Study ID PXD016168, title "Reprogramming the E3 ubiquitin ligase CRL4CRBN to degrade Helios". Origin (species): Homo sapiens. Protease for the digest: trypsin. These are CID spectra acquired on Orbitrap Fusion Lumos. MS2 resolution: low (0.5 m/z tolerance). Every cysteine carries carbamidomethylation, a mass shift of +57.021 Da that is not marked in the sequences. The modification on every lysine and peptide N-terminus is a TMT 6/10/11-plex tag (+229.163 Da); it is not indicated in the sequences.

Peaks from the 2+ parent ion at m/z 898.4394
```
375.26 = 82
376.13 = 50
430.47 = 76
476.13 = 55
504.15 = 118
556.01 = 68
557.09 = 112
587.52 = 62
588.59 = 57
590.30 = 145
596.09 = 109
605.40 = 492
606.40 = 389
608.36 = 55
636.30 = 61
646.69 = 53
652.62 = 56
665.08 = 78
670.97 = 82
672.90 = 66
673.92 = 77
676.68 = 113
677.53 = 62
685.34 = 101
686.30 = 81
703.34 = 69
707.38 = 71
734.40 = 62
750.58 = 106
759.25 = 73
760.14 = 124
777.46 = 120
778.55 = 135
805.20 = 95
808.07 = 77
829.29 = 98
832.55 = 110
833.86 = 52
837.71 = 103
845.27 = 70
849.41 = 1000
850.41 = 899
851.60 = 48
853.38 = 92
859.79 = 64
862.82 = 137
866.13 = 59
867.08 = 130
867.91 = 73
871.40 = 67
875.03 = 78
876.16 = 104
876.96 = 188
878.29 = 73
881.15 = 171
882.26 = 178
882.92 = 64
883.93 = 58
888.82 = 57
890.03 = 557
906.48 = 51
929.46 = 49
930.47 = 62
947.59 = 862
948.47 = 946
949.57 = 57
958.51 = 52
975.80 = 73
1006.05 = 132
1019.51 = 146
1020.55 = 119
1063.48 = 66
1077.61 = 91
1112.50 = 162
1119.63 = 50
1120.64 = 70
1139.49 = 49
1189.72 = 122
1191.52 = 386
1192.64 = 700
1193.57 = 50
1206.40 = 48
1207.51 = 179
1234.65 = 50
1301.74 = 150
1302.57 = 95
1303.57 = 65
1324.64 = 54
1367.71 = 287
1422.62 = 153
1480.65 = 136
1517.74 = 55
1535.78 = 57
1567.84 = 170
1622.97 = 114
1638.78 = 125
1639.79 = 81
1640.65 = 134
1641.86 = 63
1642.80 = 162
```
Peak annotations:
375.26 y3
504.15 y4
605.40 y5
777.46 y7
947.59 y9
1119.63 y11
590.30 b3
734.40 b5
849.41 b6
906.48 b7
1019.51 b8
1191.52 b10
703.34 y6-NH3
929.46 y9-H2O
930.47 y9-NH3
1020.55 b8 M+1
Hits:
  SLCSGDGLGDTEISR (confidence 0.99)
Elemental formula: C69[13C]4H123N20[15N]O29S
Bond coverage: 9 of 14
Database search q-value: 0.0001
Source protein: HAUS augmin-like complex subunit 5 (HAUS5, O94927)
Position in protein: 260-274
Species: Homo sapiens
Neutral mass: 1794.864 Da
Stretches of unproven order: S1-C3, G9-D10, I13-R15